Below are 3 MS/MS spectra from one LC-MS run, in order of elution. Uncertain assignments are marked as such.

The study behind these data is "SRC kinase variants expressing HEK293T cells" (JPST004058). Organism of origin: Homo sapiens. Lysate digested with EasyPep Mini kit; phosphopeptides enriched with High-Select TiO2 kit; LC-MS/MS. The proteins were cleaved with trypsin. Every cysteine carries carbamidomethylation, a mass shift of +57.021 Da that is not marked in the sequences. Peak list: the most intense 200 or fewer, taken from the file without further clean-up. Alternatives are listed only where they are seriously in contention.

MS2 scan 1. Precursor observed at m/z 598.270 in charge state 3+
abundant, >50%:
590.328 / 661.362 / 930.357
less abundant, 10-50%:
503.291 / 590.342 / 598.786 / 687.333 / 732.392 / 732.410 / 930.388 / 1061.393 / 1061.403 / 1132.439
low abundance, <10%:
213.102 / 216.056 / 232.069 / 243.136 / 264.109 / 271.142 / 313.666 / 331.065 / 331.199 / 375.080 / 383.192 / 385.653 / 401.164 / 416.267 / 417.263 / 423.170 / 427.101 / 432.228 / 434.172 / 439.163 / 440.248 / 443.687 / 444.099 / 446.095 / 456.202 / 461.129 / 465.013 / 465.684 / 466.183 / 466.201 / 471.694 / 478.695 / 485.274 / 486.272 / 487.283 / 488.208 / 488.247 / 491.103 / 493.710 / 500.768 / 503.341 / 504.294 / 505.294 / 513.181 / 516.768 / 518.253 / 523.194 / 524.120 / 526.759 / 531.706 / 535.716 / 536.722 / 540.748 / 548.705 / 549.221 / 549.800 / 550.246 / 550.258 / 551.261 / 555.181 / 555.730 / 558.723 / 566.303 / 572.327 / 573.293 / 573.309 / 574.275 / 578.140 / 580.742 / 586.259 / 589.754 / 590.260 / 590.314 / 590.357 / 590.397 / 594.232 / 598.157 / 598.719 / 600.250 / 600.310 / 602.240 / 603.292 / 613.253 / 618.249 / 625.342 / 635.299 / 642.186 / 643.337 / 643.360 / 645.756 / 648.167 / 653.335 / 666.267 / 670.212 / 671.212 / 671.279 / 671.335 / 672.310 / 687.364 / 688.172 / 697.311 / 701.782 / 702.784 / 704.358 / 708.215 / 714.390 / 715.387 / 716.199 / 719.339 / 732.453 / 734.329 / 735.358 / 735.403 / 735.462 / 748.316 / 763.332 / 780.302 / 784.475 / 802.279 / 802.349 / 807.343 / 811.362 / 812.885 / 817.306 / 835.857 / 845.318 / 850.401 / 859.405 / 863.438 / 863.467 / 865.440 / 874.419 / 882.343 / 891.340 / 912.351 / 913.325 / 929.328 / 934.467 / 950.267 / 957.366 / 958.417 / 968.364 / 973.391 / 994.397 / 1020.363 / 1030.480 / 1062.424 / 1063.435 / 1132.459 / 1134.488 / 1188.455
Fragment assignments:
243.136: b4 2+
375.080: internal Y[Phospho]M
416.267: y3
432.228: y8 2+
446.095: internal SDY[Phospho]
465.684: b7 2+
466.183: b7 2+ isotope
485.274: b4
486.272: y4-NH3
503.291: y4
504.294: y4 isotope
573.293: y5-NH3
590.328: y5
602.240: b10 2+
643.360: y6-H2O
645.756: b11 2+
661.362: y6
687.333: b6
714.390: y7-H2O
732.392: y7
863.438: y8
912.351: b7-H2O
913.325: b7-NH3
930.357: b7
1061.403: b8
1132.439: b9
Likeliest peptide: NKLESDY[Phospho]MAASSQLR
Probability correct: 99%
Alternatives: n/a

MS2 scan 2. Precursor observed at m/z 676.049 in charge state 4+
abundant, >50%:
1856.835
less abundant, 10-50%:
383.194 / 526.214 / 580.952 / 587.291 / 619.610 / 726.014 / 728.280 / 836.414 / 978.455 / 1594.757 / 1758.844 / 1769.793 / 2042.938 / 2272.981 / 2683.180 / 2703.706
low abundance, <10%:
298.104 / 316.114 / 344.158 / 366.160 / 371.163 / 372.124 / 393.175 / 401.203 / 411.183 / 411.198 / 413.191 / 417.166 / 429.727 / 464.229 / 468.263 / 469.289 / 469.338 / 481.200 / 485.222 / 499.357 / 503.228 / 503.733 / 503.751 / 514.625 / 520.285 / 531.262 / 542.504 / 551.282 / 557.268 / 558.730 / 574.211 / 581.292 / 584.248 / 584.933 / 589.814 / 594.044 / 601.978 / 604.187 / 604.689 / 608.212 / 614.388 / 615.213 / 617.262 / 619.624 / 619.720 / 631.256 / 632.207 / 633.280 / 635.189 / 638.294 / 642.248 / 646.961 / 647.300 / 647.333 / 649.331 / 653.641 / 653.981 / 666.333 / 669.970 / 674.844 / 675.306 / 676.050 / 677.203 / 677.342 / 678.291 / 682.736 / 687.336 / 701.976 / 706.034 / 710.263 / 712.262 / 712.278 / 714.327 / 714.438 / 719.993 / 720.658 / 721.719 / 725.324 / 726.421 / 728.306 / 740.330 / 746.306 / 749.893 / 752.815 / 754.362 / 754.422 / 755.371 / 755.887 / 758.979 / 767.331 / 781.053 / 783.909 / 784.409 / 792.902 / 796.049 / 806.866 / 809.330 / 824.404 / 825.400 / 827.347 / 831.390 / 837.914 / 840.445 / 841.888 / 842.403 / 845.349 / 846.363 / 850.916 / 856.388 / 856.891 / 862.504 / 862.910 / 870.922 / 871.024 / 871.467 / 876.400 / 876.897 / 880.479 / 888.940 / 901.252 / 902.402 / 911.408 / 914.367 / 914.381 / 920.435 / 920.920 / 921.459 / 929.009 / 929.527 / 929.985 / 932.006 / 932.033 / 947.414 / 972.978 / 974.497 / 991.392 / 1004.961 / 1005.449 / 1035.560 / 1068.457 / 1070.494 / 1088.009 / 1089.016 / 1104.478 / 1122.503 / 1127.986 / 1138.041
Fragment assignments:
298.104: b3-H2O
316.114: b3
411.183: b4-H2O
411.198: internal SSVH
526.214: b5-H2O
619.610: y17 3+
666.333: y5
676.050: precursor 4+
719.993: y20 3+
726.421: y7-H3PO4
728.280: b7-H2O
792.902: y15-H3PO4 2+
824.404: y7
827.347: b8-H2O
836.414: y16-H3PO4 2+
841.888: y15 2+
845.349: b8
876.400: y16-H2O 2+
876.897: y16-H2O 2+ isotope
914.367: b9-H2O
972.978: y19-H3PO4 2+
978.455: y18 2+
1088.009: y21-H3PO4 2+
1127.986: y21-H2O 2+
1758.844: y17-H3PO4
1769.793: y16
1856.835: y17
2042.938: y19
2272.981: y21
Likeliest peptide: EDALDDSVSSSSVHAS[Phospho]PLASS[Phospho]PVRK
Probability correct: 70%
Alternatives: EDALDDSVSSSS[Phospho]VHASPLASS[Phospho]PVRK (prob. 10%); EDALDDSVSSS[Phospho]SVHASPLASS[Phospho]PVRK (prob. 5%)
The fragments leave the site open.

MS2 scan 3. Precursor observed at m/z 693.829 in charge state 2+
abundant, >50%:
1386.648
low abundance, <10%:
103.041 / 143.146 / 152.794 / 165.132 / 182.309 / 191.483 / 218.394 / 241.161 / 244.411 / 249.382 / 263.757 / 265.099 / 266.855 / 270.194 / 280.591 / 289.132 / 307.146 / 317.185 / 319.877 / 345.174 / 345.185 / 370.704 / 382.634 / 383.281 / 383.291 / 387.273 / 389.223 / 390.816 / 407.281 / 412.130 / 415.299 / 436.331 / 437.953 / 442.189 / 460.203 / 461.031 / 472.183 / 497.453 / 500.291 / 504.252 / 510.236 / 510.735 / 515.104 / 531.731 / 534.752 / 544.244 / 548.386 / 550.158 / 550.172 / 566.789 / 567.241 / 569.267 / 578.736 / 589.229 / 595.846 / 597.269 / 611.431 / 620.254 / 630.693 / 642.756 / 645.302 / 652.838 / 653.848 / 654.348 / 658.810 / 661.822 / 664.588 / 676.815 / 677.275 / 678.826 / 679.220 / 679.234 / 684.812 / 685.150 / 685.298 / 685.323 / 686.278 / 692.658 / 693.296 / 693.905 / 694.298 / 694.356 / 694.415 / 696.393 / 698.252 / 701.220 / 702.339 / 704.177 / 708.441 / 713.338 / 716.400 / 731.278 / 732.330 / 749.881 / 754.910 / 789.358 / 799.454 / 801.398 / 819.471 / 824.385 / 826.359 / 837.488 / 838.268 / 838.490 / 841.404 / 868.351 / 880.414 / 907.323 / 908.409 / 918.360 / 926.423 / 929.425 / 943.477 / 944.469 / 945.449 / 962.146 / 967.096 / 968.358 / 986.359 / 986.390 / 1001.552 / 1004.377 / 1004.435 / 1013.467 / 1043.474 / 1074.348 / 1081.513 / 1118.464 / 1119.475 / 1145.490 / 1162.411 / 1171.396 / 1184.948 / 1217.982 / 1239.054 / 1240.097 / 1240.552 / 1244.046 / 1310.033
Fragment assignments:
270.194: b2
289.132: y2-H2O
307.146: y2
383.281: b3
550.172: y3
679.220: y4
684.812: precursor-H2O 2+
685.323: precursor-NH3 2+
708.441: b6
819.471: b7-H2O
837.488: b7
907.323: y6
986.359: y7-H2O
1004.377: y7
1240.552: b9
1386.648: precursor
Likeliest peptide: RLIPIDEY[Phospho]CK
Probability correct: 90%
Alternatives: n/a